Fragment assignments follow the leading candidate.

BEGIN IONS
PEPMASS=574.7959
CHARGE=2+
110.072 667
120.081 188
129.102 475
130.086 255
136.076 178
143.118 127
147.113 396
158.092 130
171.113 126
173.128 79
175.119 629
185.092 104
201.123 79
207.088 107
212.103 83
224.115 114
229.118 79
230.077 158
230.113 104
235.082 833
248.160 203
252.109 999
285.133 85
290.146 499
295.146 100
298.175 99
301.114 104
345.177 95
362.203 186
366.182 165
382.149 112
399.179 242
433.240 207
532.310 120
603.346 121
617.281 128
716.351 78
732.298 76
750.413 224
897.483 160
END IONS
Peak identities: 110.07 immonium H, 120.08 immonium F, 129.10 y1-H2O+, 130.09 y1-NH3+, 143.12 int. AV-CO, 147.11 y1+, 171.11 int. AV, 224.12 a2+, 235.08 b2-NH3+, 248.16 y2+, 252.11 b2+, 285.13 int. HF, 295.15 int. FF, 345.18 y3-NH3+, 362.20 y3+, 366.18 int. FFA, 382.15 b3-NH3+, 399.18 b3+, 433.24 y4+, 532.31 y5+, 603.35 y6+, 617.28 b5+, 716.35 b6+, 750.41 y7+, 897.48 y8+
Ranking:
- NHFFAVANTK, probability 99%
Chemical formula: C53H77N15O14
Error: -0.2 ppm
Matched intensity: 72%
Bond coverage: 8 of 9
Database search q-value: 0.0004
Observed mass: 1147.577 Da

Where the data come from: Species listed for the study: Spodoptera frugiperda and Trichoplusia ni. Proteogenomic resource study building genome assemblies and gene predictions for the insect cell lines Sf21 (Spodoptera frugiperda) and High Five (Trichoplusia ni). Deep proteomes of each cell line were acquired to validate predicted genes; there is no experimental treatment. Proteins were digested with trypsin. Multiply charged fragments may be listed at their singly charged m/z, since the data were charge-deconvoluted.